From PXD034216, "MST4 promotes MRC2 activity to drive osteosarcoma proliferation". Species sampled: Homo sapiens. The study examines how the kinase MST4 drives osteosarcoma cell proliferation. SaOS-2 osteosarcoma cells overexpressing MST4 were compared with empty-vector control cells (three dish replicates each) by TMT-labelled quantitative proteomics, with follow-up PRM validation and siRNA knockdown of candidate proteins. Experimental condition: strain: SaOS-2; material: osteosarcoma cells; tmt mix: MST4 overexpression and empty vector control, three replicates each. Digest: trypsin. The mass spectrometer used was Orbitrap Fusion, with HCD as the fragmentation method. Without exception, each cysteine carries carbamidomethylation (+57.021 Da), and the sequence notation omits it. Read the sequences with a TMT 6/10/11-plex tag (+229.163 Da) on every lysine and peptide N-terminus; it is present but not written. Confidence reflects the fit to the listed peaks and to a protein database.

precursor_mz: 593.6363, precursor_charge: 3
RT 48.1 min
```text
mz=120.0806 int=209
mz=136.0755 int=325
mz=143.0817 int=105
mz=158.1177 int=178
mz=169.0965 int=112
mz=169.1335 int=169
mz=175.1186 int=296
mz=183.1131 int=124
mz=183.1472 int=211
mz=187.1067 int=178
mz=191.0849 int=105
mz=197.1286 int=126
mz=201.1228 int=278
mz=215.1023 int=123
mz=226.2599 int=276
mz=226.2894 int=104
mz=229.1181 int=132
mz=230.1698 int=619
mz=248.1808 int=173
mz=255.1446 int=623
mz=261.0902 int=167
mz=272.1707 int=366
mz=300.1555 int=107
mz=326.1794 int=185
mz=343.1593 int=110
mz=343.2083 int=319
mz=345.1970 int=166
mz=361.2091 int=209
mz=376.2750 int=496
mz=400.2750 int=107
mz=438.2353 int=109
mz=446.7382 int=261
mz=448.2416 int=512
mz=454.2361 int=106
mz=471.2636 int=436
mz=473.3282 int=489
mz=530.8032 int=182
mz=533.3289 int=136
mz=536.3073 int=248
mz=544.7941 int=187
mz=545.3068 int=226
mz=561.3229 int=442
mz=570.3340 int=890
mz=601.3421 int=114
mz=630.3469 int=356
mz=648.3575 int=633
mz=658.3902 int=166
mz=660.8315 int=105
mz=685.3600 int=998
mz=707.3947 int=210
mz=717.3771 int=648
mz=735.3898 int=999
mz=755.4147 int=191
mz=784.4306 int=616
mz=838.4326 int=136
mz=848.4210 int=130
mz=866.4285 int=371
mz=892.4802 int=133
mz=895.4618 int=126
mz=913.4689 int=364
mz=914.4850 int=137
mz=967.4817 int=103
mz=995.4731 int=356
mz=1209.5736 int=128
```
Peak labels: 735.3898 [b5+], 685.3600 [y6+], 570.3340 [y5+], 717.3771 [b5-H2O+], 648.3575 [b4+], 255.1446 [y2-NH3+], 230.1698 [whole tag], 784.4306 [y7+], 448.2416 [b2+], 561.3229 [b3+], 471.2636 [y4+], 866.4285 [b6+], 272.1707 [y2+], 913.4689 [y8+], 630.3469 [b4-H2O+], 995.4731 [b7+], 343.2083 [y3+], 175.1186 [y1+], 201.1228 [internal-SL], 707.3947 [a5+], 361.2091 [b1+], 326.1794 [y3-NH3+], 187.1067 [internal-VD-CO], 261.0902 [internal-ME], 533.3289 [a3+], 838.4326 [a6+], 229.1181 [internal-EV], 848.4210 [b6-H2O+], 1209.5736 [b9+], 895.4618 [y8-H2O+], 183.1131 [internal-SL-H2O], 215.1023 [internal-VD], 169.0965 [internal-AP], 343.1593 [internal-DVQ], 454.2361 [y4-NH3+], 967.4817 [a7+]
First choice: MSLSSMEVDVQAPR
Chance of being right: 99%
Chemical formula: C71[13C]4H128N19[15N]O25S2; Theoretical neutral mass: 1777.8905 Da; Mass error: -2.0 ppm; Protein match: Protein AHNAK2 (AHNAK2, Q8IVF2); Organism: Homo sapiens; Residues the ladder does not order: none